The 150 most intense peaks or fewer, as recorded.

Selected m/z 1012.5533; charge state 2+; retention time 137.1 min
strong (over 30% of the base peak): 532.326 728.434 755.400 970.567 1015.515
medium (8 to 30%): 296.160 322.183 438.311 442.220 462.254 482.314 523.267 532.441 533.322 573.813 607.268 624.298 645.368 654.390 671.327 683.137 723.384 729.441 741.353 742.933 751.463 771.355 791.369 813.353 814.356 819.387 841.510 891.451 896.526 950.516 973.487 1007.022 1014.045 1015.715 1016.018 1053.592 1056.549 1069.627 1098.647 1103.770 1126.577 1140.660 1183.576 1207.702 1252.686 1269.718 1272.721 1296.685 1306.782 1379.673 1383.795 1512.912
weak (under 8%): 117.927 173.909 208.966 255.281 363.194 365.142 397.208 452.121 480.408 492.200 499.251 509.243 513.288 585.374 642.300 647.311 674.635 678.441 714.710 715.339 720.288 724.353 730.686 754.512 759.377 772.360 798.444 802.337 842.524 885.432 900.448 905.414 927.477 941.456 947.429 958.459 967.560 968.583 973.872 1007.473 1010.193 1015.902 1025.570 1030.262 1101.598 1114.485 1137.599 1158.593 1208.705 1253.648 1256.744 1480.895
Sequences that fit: {"LQEAAELEAVELPVPIRF": "confident, 99%"}
Modifications: none
Elemental formula: C93H150N22O28
Monoisotopic mass: 2023.0990 Da
Explained intensity: 36%
Bond coverage: 10 of 17
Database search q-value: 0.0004
Species: Homo sapiens
Peptide ends: one end was not made by the enzyme
Interpreted peaks:
y6 728.434
y4 532.326
y8 970.567
b7 755.400
y7 841.510
y9 1069.627
y6+i 729.441
b11 1183.576
y11-17 1252.686
b4 442.220
y10 1140.660
b12 1296.685
y2 322.183
y11 1269.718
b6-18 624.298
b6 642.300

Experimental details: The sample under study is from Homo sapiens. Proteolytic enzyme: trypsin. Acquired on timsTOF Pro 2.